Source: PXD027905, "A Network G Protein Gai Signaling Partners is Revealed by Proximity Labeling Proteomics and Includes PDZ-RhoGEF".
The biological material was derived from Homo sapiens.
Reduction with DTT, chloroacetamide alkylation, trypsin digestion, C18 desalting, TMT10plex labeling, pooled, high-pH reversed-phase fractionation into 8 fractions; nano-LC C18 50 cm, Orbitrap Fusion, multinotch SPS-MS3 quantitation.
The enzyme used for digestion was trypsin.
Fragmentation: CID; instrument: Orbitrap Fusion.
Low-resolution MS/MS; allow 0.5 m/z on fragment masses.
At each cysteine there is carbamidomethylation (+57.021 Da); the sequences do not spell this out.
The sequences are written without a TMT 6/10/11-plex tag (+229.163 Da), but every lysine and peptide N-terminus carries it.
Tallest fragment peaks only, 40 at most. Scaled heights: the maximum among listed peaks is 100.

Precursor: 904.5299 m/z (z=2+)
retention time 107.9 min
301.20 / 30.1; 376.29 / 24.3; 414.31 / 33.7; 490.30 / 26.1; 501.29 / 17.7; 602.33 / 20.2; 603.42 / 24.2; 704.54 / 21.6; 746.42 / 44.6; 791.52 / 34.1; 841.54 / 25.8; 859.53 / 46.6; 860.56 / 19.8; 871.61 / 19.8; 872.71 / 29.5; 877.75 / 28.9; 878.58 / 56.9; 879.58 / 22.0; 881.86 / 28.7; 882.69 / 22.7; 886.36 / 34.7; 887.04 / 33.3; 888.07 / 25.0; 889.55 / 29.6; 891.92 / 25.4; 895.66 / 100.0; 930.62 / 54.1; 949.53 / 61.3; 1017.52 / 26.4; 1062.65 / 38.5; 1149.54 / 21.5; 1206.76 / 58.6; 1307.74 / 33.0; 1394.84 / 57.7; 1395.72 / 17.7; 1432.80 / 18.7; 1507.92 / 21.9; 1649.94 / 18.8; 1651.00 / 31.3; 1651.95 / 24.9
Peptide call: AISTGSLASSTLNK (confidence 0.99)
Precursor mass error: -0.2 ppm; Intensity explained: 72%; Bond coverage: 13 of 13; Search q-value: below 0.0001; Protein: Tyrosine-protein phosphatase non-receptor type 13 (PTPN13, Q12923); Organism: Homo sapiens; Neutral mass: 1807.045 Da
Peak annotations: {"376.29": "y1+ +K", "490.30": "y2+ +N", "603.42": "y3+ +L", "704.54": "y4+ +T", "791.52": "y5+ +S", "878.58": "y6+ +S", "949.53": "y7+ +A", "1062.65": "y8+ +L", "1149.54": "y9+ +S", "1206.76": "y10+ +G", "1307.74": "y11+ +T", "1394.84": "y12+ +S", "1507.92": "y13+ +I", "301.20": "b1+ +A", "414.31": "b2+ +I", "501.29": "b3+ +S", "602.33": "b4+ +T", "746.42": "b6+ +GS", "859.53": "b7+ +L", "930.62": "b8+ +A", "1017.52": "b9+ +S", "1432.80": "b13+", "841.54": "b7-H2O+", "895.66": "prec-H2O++", "879.58": "y6+ M+1", "1395.72": "y12+ M+1"}